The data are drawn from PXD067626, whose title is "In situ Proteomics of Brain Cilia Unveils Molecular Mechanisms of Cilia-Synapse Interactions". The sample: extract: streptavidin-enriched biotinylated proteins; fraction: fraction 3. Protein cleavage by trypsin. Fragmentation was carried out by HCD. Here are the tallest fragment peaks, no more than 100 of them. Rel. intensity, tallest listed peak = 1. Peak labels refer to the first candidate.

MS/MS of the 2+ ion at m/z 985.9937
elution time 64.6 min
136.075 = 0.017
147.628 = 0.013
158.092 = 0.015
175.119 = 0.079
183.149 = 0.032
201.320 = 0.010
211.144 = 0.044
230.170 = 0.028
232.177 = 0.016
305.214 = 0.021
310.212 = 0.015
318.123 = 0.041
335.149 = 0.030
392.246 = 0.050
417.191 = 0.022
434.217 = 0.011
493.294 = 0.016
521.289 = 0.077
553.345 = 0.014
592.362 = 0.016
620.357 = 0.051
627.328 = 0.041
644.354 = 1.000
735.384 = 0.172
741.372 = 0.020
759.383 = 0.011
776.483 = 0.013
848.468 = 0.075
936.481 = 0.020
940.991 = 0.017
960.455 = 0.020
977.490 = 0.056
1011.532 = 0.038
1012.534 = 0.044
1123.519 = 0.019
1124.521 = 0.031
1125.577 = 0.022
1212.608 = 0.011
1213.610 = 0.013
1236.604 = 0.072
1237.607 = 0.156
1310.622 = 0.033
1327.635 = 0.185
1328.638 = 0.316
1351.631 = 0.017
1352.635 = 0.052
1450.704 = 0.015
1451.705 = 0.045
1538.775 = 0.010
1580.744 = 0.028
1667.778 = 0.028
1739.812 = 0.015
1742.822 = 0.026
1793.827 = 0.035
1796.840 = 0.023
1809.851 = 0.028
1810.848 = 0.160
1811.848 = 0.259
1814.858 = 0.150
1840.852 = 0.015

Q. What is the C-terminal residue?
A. Arginine, symbol R.

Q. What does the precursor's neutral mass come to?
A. M = (m/z − 1.00728) × 2 = 1969.973 Da.

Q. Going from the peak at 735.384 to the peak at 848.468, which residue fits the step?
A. The residue mass of leucine or isoleucine (L/I) is 113.084, which matches the gap of 113.084.

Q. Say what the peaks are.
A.
| m/z | ion |
|---|---|
| 175.119 | y(1) |
| 335.149 | y(2) |
| 434.217 | y(3) |
| 644.354 | y(5) |
| 759.383 | y(6) |
| 960.455 | y(8) |
| 1123.519 | y(9) |
| 1236.604 | y(10) |
| 1351.631 | y(11) |
| 1450.704 | y(12) |
| 392.246 | b(1) |
| 521.289 | b(2) |
| 620.357 | b(3) |
| 735.384 | b(4) |
| 848.468 | b(5) |
| 1011.532 | b(6) |
| 1125.577 | b(7) |
| 1212.608 | b(8) |
| 1327.635 | b(9) |
| 158.092 | y(1)-NH3 |
| 318.123 | y(2)-NH3 |
| 417.191 | y(3)-NH3 |
| 627.328 | y(5)-NH3 |
| 741.372 | y(6)-H2O |
| 493.294 | a(2) |
| 592.362 | a(3) |
| 183.149 | internal PL-CO |
| 211.144 | internal PL |
| 310.212 | internal PLV |
| 136.075 | Y immonium |
| 305.214 | whole tag |
| 1012.534 | b(6) M+1 |
| 1213.610 | b(8) M+1 |

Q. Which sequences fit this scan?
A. {"[TMTpro]-SEVDLYNSDPLVC[Carbamidomethyl]R": 0.99}

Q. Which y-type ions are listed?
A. y1, y2, y3, y5, y6, y8, y9, y10, y11 and y12.

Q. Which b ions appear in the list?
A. b1, b2, b3, b4, b5, b6, b7, b8 and b9.